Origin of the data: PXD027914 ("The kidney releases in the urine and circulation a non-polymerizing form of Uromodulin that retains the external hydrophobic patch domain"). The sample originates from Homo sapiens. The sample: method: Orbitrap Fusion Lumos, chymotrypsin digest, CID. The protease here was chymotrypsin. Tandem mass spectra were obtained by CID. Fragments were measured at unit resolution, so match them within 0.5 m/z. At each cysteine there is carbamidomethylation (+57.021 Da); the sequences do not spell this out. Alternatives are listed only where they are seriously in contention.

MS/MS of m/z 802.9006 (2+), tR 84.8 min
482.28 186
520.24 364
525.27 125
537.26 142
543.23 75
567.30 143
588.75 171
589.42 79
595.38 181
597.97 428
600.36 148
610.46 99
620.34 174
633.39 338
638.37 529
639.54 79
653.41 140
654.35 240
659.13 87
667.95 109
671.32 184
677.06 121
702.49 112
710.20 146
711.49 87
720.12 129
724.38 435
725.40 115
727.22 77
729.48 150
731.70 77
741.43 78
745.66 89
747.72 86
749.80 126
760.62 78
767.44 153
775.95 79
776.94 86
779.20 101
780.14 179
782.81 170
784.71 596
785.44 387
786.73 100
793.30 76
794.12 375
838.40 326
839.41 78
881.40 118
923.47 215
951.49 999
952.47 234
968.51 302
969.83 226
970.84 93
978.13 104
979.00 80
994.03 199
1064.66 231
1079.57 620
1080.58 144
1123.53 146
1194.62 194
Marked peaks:
482.28	b4
567.30	a5
595.38	b5
597.97	b10²⁺
633.39	b11²⁺
654.35	y6
724.38	b6
725.40	b6 iso1
767.44	y7
794.12	precursor-H2O²⁺
838.40	b7
839.41	b7 iso1
881.40	y8
923.47	a8
951.49	b8
952.47	b8 iso1
1079.57	b9
1080.58	b9 iso1
1123.53	y10
1194.62	b10
Best match: [-17.0265]-QVRDIENLKDASSF, almost certain
PTMs: cyclisation to pyroglutamate on the N-terminus
Calculated monoisotopic mass: 1603.7842 Da
Error: +1.5 ppm
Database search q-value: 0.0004
Protein match: Amino acid transporter heavy chain SLC3A2 (SLC3A2, P08195)
Organism: Homo sapiens
Order not fixed by the main ion series: Q1-D4, S12-F14